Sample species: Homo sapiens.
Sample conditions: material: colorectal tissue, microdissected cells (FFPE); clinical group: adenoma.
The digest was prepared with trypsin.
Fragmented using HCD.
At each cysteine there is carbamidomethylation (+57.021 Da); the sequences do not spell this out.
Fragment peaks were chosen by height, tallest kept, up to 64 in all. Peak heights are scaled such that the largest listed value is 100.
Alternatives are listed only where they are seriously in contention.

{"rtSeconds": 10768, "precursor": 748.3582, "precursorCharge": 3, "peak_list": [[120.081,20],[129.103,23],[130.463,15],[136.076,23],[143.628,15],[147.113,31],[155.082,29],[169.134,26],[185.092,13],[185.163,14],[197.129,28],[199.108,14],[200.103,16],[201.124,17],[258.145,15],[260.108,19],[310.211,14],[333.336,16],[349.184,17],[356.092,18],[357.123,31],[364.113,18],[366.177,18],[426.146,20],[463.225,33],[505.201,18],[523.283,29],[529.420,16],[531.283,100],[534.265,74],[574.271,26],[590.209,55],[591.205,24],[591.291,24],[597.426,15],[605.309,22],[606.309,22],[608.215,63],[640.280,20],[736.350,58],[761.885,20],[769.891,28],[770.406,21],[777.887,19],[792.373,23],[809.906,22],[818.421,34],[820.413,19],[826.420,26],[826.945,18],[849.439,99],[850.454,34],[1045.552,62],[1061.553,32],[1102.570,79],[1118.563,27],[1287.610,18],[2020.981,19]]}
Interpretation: QMNM[Oxidation]SPPPGNAGPVIMSIEEK
Posterior probability: 85%
Lower-ranked matches: QM[Oxidation]NMSPPPGNAGPVIMSIEEK [5%]
The site of the modification is ambiguous.
Mods: oxidation on M4
Elemental formula: C94H155N25O32S3
Calculated monoisotopic mass: 2242.0432 Da
Bond coverage: 9 of 20
Source protein: Polyadenylate-binding protein 2 (PABPN1, Q86U42)
Protein positions: 146-166
Organism: Homo sapiens
Precursor neutral mass: 2242.053 Da
Peak identities (first sequence): 129.103 y1-H2O, 147.113 y1, 258.145 y2-H2O, 260.108 b2, 310.211 internal-PVI, 349.184 internal-PPPG, 357.123 b3-NH3, 366.177 internal-PPGN, 463.225 internal-PPPGN, 523.283 y9++, 534.265 internal-PPPGNA, 590.209 b5-H2O, 605.309 y5, 608.215 b5, 736.350 y6, 769.891 y15++, 809.906 y16-NH3++, 818.421 y16++, 849.439 y7, 1045.552 y9, 1102.570 y10